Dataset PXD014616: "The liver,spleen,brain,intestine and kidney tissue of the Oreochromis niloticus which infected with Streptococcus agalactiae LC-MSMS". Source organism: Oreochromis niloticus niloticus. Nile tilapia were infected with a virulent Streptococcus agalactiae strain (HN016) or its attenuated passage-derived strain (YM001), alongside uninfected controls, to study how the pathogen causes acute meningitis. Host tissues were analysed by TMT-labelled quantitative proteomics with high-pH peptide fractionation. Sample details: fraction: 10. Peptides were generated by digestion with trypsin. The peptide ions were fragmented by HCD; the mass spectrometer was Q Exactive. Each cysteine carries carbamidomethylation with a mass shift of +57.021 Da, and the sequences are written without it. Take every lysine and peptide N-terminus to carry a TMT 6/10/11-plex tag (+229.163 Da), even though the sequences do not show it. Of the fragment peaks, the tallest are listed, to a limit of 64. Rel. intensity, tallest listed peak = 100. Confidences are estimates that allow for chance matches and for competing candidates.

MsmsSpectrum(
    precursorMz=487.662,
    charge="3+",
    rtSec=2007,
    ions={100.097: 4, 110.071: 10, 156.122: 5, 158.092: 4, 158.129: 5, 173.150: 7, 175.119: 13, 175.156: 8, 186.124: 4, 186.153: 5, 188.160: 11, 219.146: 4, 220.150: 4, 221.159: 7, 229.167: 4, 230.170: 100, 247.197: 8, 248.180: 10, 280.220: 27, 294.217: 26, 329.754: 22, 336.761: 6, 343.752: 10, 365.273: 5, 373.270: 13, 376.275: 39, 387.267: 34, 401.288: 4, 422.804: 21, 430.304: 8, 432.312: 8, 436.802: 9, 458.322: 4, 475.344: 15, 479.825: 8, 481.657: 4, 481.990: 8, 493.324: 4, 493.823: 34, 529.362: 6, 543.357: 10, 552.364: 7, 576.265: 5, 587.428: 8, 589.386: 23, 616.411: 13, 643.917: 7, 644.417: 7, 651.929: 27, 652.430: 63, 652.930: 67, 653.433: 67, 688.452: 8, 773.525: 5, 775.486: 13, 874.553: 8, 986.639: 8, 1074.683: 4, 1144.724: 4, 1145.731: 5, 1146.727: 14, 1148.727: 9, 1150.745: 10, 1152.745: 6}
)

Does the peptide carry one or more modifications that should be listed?
The answer is no.

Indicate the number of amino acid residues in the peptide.
Residue count: 7.

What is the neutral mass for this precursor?
Subtract 1.00728 from the m/z and multiply the result by 3: 1459.964 Da.

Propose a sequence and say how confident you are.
{"KVSVNVK": 0.99}

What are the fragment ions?
| m/z | ion |
|---|---|
| 230.170 | intact tag |
| 294.217 | b1++ |
| 343.752 | b2++ |
| 376.275 | y1 |
| 387.267 | b3++ |
| 436.802 | b4++ |
| 475.344 | y2 |
| 481.657 | parent-H2O+++ |
| 481.990 | parent-NH3+++ |
| 493.823 | b5++ |
| 543.357 | b6++ |
| 587.428 | b1 |
| 589.386 | y3 |
| 688.452 | y4 |
| 773.525 | b3 |
| 775.486 | y5 |
| 874.553 | y6 |
| 986.639 | b5 |

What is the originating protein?
Caveolae associated protein 1b (CAVIN1, A0A669CGB3), residues 136 to 142.

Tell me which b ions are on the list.
b1, b2, b3, b4, b5 and b6.

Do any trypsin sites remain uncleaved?
The number of missed sites is 1: after K1.